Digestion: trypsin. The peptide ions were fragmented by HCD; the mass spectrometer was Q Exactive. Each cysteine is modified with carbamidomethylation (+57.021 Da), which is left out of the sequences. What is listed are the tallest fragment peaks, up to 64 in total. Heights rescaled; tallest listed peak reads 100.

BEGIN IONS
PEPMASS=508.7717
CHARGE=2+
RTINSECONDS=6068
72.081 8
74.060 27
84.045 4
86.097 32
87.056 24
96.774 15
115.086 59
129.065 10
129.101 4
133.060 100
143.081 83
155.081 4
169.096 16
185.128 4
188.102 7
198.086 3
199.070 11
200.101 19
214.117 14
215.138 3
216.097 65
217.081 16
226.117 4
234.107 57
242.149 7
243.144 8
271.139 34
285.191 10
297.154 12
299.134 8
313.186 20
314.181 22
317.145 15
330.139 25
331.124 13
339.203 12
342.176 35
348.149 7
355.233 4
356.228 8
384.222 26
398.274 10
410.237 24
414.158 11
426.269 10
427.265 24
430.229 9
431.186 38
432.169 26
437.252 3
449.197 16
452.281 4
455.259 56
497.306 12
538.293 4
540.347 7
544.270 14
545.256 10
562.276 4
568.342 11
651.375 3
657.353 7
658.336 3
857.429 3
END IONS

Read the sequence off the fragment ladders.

For precursor m/z 508.7717 and charge 2+: neutral mass 1015.529 Da.

y ladder (C-terminus first), start = water + proton (19.018):
y1 133.060: +114.042 = N
y2 234.107: +101.047 = T
y3 348.149: +114.042 = N
y4 449.197: +101.048 = T
y5 562.276: +113.079 = L/I
From the end of the y ladder to the whole peptide (MH+): 454.26 = a gap that this step does not resolve

The b ions, taken from the N-terminus, build up from a proton (1.007):
b2 143.081: +142.074 = maybe A + A
b3 214.117: +71.036 = A
b4 271.139: +57.022 = G
b5 342.176: +71.037 = A
b6 455.259: +113.083 = L/I
b7 568.342: +113.083 = L/I

What the steps support is [142.074 Da]AGALLTNTN; they leave the rest open. Read L as L or I.

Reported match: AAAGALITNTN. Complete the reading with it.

- AA: calculated 142.074, observed 142.074
Its calculated mass is 1015.530 Da, and the precursor gives 1015.529.

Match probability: 0.99
Fragment matches: 133.060 is y1 | 234.107 is y2 | 348.149 is y3 | 449.197 is y4 | 562.276 is y5 | 143.081 is b2 | 214.117 is b3 | 271.139 is b4 | 342.176 is b5 | 455.259 is b6 | 568.342 is b7 | 216.097 is y2-H2O | 217.081 is y2-NH3 | 330.139 is y3-H2O | 331.124 is y3-NH3 | 431.186 is y4-H2O | 432.169 is y4-NH3 | 544.270 is y5-H2O | 545.256 is y5-NH3 | 657.353 is y6-H2O | 658.336 is y6-NH3 | 857.429 is y9-NH3 | 437.252 is b6-H2O | 651.375 is b8-H2O | 115.086 is a2 | 243.144 is a4 | 314.181 is a5 | 427.265 is a6 | 540.347 is a7 | 129.065 is internal AG | 185.128 is internal AL | 200.101 is internal AAG | 215.138 is internal IT | 242.149 is internal GAL | 299.134 is internal TNT-H2O | 313.186 is internal AGAL | 317.145 is internal TNT | 355.233 is internal GALI | 430.229 is internal ITNT | 74.060 is imm T | 86.097 is imm L/I | 87.056 is imm N